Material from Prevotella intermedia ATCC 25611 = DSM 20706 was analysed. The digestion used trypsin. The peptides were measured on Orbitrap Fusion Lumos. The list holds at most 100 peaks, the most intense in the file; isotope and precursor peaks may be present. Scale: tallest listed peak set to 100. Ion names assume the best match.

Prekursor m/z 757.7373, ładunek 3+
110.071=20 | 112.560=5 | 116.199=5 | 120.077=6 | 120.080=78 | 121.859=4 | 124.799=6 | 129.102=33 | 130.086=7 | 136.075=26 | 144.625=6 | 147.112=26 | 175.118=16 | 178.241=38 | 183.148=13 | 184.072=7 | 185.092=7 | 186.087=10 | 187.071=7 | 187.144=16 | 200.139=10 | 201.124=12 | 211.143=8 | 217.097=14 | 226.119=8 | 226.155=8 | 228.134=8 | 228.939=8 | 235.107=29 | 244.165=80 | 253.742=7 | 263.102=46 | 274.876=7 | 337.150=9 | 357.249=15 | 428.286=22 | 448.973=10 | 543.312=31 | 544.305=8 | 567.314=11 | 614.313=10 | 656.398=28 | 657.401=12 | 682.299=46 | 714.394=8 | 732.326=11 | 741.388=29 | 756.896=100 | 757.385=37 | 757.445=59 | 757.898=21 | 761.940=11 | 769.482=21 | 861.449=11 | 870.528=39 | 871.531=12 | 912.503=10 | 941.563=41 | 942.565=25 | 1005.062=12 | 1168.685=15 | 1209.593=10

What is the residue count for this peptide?
21 residues long.

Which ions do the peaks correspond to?
| m/z | ion |
|---|---|
| 147.112 | y1 |
| 244.165 | y2 |
| 357.249 | y3 |
| 543.312 | y5 |
| 656.398 | y6 |
| 769.482 | y7 |
| 870.528 | y8 |
| 941.563 | y9 |
| 1168.685 | y11 |
| 912.503 | y17++ |
| 1005.062 | y19++ |
| 263.102 | b2 |
| 732.326 | b7 |
| 129.102 | y1-H2O |
| 130.086 | y1-NH3 |
| 226.155 | y2-H2O |
| 235.107 | a2 |
| 183.148 | internal-LP-CO |
| 186.087 | internal-AN |
| 187.071 | internal-DA |
| 200.139 | internal-NI-CO |
| 211.143 | internal-LP |
| 228.134 | internal-NI |
| 120.080 | F immonium |
| 657.401 | y6 isotope |
| 871.531 | y8 isotope |
| 942.565 | y9 isotope |

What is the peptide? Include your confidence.
FDANANVENKNIATLIGELPK
Probability correct: 99%
Other possibilities: none found

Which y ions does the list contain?
y1, y2, y3, y5, y6, y7, y8, y9, y11, y17 and y19.